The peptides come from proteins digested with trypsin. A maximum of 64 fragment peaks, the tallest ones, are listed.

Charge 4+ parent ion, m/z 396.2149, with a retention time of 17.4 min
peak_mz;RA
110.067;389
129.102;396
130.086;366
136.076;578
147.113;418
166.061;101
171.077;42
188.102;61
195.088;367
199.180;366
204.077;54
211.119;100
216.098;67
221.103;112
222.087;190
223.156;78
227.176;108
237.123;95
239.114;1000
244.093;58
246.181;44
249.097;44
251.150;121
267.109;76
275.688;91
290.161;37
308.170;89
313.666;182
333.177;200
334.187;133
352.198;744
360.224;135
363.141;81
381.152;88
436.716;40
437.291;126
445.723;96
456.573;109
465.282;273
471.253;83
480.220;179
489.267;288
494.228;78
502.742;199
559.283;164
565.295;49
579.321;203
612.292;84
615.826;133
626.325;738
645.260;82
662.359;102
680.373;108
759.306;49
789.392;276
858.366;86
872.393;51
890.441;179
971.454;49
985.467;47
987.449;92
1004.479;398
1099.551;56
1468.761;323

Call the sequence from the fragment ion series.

The neutral mass calculated from the precursor m/z 396.2149 and charge 4+ is 1580.830 Da.

y series (read from the C-terminus; start 19.018, water plus a proton):
y1 147.113: +128.095 = K
y2 246.181: +99.068 = V
y3 360.224: +114.043 = N
y4 489.267: +129.043 = E
y5 626.325: +137.058 = H
y6 789.392: +163.067 = Y
y7 890.441: +101.049 = T
y8 1004.479: +114.038 = N
y ion 1468.761: +464.282 = an unresolved gap
From the last y ion to the intact peptide (MH+): 113.08 = L/I

b ions read from the N-terminal end; the starting point is a proton (1.007):
b ion 352.198: +351.191 = an unresolved gap
b ion 465.282: +113.084 = L/I

Across the two ladders, b 352.198 to the complement of y 1468.761: 238.11 = a gap, perhaps H + T
Across the two ladders, b 465.282 to the complement of y 1004.479: 113.08 = L/I

Reading, N- to C-terminus: L[gap 238.11]LLNTYHENVK (unresolved stretches are given as masses). L is written for L/I.

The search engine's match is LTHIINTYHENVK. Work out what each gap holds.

238.11: TH, 238.107 by calculation
Whole peptide: calculated 1580.831 Da, measured 1580.830.

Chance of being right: 0.99
Ions assigned: 129.10 = y_1-H2O, 130.09 = y_1-NH3, 136.08 = imm. Y, 147.11 = y_1, 188.10 = int. NT-CO, 199.18 = int. II-CO, 211.12 = int. TH-CO, 216.10 = int. NT, 221.10 = int. TH-H2O, 223.16 = int. HI-CO, 227.18 = int. II, 239.11 = int. TH, 244.09 = int. EN, 246.18 = y_2, 249.10 = int. HE-H2O, 251.15 = int. HI, 267.11 = int. HE, 313.67 = y_5++, 334.19 = b_3-H2O, 352.20 = b_3, 360.22 = y_3, 363.14 = int. HEN-H2O, 381.15 = int. HEN, 436.72 = y_7-H2O++, 445.72 = y_7++, 456.57 = y_11+++, 465.28 = b_4, 471.25 = y_4-H2O, 480.22 = int. HENV, 489.27 = y_4, 494.23 = y_8-NH3++, 502.74 = y_8++, 559.28 = y_9++, 615.83 = y_10++, 626.33 = y_5, 789.39 = y_6, 890.44 = y_7, 987.45 = y_8-NH3, 1004.48 = y_8, 1099.55 = y_9-H2O, 1468.76 = y_12